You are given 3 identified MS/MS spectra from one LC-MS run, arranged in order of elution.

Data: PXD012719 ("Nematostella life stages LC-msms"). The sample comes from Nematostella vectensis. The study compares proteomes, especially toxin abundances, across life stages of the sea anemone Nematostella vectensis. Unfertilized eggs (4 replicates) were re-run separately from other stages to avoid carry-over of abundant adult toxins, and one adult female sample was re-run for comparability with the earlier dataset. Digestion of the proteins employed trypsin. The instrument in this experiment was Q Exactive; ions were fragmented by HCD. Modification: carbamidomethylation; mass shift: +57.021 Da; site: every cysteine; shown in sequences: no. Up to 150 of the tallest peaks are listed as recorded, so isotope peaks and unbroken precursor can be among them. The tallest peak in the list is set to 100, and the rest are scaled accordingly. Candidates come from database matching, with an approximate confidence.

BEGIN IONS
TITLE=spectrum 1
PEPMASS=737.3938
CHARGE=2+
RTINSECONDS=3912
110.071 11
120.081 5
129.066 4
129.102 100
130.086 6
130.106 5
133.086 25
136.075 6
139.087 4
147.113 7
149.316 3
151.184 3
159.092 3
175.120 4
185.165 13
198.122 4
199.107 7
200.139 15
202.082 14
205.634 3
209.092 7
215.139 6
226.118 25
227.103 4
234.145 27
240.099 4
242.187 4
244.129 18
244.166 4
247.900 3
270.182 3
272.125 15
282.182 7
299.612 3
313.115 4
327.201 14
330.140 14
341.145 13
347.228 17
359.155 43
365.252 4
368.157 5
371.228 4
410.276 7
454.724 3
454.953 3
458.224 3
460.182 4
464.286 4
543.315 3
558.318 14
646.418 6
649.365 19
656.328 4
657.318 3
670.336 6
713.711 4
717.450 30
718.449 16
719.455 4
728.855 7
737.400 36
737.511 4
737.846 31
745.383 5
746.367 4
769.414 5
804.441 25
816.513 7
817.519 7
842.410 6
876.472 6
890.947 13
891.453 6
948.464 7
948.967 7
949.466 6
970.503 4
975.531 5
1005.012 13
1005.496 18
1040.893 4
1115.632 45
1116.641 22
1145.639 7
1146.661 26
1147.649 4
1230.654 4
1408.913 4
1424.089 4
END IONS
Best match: DKDPTITQDIISK
Assignment confidence: very high
Runners-up: none
Modifications: none; Calculated mass: 1472.7722 Da; Species: Nematostella vectensis
Fragment assignments:
y1-H2O	129.102
y1-NH3	130.086
y1-H2O iso1	130.106
y1	147.113
b2-H2O	226.118
b2-NH3	227.103
y2	234.145
b2	244.129
b3-H2O	341.145
y3	347.228
b3	359.155
int. ITQD	458.224
y10 2+	558.318
int. PTITQD	656.328
b6	670.336
y7	804.441
y10	1115.632
y10 iso1	1116.641
y11	1230.654

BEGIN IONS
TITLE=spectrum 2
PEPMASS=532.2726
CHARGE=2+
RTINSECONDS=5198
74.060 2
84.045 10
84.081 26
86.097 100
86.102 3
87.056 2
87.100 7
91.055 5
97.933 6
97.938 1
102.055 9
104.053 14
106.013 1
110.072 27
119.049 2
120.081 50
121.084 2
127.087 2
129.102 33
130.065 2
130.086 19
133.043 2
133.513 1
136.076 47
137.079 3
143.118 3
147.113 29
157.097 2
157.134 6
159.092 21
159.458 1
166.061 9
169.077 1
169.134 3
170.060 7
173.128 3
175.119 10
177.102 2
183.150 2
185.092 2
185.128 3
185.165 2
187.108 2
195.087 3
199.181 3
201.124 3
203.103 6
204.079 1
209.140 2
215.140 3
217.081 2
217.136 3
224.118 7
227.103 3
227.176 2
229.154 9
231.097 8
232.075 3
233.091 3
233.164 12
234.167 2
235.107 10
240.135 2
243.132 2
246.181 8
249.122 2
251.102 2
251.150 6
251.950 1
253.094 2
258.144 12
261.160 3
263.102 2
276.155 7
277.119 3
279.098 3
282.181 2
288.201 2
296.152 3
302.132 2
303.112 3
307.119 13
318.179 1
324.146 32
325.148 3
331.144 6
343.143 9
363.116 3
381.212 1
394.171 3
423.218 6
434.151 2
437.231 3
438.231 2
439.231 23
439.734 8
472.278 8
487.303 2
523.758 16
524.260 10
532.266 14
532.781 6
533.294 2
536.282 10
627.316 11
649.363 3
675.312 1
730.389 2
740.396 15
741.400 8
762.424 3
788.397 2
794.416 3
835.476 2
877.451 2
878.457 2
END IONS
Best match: WHLGFFEK
Assignment confidence: very high
Runners-up: none
Modifications: none; Calculated mass: 1062.5287 Da
Fragment assignments:
imm E-H2O	84.045
imm K-NH3	84.081
imm L/I	86.097
imm L/I iso1	87.100
imm E	102.055
imm H	110.072
imm F	120.081
imm F iso1	121.084
y1-H2O	129.102
y1-NH3	130.086
y1	147.113
imm W	159.092
int. FE-CO	249.122
int. HL	251.150
y2-H2O	258.144
y2	276.155
int. FE	277.119
a2	296.152
int. LGF	318.179
b2	324.146
b2 iso1	325.148
y3	423.218
b3	437.231
b3 iso1	438.231
y7 2+	439.231
y7 2+ iso1	439.734
precursor-NH3 2+	523.758
precursor-NH3 2+ iso1	524.260
y5	627.316
y6	740.396
y6 iso1	741.400
b6	788.397
y7	877.451
y7 iso1	878.457

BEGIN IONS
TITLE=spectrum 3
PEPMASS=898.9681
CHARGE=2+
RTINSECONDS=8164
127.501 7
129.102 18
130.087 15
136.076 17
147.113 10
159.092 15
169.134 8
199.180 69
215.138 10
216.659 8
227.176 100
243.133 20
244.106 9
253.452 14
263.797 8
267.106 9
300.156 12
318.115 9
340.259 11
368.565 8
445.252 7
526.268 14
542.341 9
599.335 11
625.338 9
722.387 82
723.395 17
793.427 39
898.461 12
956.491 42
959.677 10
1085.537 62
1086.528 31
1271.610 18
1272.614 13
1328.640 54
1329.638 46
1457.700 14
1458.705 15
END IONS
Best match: LLLEGWEYAPVFTMK
Assignment confidence: very high
Runners-up: none
Modifications: none; Calculated mass: 1795.9219 Da; Species: Nematostella vectensis
Fragment assignments:
y1-H2O	129.102
y1-NH3	130.087
imm Y	136.076
y1	147.113
imm W	159.092
a2	199.180
int. LE-CO	215.138
b2	227.176
int. LE	243.133
int. GW	244.106
int. LEG	300.156
b3	340.259
y4	526.268
y5	625.338
y6	722.387
y6 iso1	723.395
y7	793.427
y8	956.491
y9	1085.537
y10	1271.610
y10 iso1	1272.614
y11	1328.640
y11 iso1	1329.638
y12	1457.700
y12 iso1	1458.705